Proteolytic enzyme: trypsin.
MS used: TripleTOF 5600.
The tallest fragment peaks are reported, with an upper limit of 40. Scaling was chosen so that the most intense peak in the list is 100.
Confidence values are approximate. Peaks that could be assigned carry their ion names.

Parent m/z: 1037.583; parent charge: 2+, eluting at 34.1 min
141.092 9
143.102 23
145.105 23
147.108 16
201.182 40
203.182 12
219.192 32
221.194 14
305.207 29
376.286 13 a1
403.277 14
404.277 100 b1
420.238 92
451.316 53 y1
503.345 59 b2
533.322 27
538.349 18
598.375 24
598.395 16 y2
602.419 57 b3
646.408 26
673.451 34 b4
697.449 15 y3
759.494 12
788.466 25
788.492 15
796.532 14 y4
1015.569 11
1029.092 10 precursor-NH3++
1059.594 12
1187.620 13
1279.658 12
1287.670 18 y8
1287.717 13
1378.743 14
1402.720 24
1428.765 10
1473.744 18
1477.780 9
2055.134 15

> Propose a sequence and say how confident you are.
(itraq8)-VVVANNFDDVVFK(itraq8) (0.99)

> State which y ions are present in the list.
y1, y2, y3, y4 and y8.

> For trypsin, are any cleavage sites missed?
No missed cleavages.